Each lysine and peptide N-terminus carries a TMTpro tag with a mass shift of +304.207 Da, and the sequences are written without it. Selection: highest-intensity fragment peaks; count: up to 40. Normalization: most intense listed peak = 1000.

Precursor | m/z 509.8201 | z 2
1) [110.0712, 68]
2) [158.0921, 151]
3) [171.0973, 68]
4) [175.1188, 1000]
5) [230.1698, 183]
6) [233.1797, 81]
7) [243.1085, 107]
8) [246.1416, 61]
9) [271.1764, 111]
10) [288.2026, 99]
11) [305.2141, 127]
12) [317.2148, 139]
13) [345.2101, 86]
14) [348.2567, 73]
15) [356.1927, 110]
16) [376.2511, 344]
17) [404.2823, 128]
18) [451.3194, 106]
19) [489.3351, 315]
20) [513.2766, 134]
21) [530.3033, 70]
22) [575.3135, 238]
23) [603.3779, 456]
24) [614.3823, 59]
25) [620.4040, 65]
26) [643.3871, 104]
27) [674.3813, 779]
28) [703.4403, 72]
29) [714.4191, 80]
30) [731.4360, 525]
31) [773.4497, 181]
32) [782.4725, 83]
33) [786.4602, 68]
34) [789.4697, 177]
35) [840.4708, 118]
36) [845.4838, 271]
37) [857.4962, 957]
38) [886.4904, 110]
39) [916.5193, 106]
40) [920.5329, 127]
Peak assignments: y1-NH3 158.0921; y1 175.1188; int GGQ 243.1085; y2-NH3 271.1764; y2 288.2026; cleaved tag 305.2141; a1 348.2567; int LGGQ 356.1927; b1 376.2511; b2 489.3351; y5-NH3 513.2766; y5 530.3033; b4 603.3779; y6 643.3871; a5 703.4403; b5 731.4360
Likeliest peptide: ALGGQLR
Posterior probability: 95%
Alternatives: none in contention
Modified residues: only the fixed ones | Elemental formula: C38[13C]7H80N12[15N]2O12 | Calculated monoisotopic mass: 1017.6256 Da | Mass error: +0.1 ppm | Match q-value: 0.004 | Observed mass: 1017.626 Da

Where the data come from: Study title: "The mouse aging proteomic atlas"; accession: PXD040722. Taxon: Mus musculus. Sample conditions: strain: C57BL/6J; genotype: wild type; mixed in run: ages 6, 15, 24 and 30 months. Protease for the digest: trypsin. The mass spectrometer was Orbitrap Fusion Lumos.